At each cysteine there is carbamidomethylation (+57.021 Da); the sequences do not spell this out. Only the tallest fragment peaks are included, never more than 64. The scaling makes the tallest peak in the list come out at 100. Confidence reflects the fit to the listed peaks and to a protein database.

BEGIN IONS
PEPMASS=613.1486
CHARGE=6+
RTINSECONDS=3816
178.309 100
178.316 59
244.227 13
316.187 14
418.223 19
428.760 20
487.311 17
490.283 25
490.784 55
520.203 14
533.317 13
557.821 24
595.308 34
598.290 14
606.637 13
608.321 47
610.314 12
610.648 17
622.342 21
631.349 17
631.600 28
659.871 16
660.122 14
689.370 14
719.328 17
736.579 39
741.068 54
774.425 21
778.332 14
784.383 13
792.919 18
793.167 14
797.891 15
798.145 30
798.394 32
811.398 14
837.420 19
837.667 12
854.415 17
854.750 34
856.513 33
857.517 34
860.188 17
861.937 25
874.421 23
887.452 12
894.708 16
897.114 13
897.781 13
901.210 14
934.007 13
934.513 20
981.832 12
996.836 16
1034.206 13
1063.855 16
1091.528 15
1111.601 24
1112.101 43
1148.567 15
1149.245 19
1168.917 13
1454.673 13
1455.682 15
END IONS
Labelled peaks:
418.223,c3
487.311,z4
520.203,b8++
557.821,z10++
610.314,precursor-NH3^6
622.342,z11++
689.370,z6
719.328,b12++
741.068,z19+++
778.332,c6
784.383,c13++
811.398,c20+++
854.415,c21+++
854.750,c21+++ isotope
897.114,c22+++
1091.528,c18++
1454.673,c12
1455.682,c12 isotope
Call: RM[Oxidation]PCAEDYLSVVLNQLCVLHEKTPVSDRVTK (prob. 0.90)
Formula: C157H261N45O50S3; Theoretical neutral mass: 3672.8426 Da; Backbone bonds with an ion: 11 of 30; Species: Homo sapiens; Observed mass: 3672.848 Da

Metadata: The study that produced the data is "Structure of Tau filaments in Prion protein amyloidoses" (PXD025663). The sample under study is from Homo sapiens. Sample details: material: frontal cortex; clinical group: Alzheimer disease; extract: sarkosyl-insoluble Tau fraction. Enzyme used for proteolysis: trypsin. The mass spectrometer used was Orbitrap Fusion Lumos, with EThcD as the fragmentation method.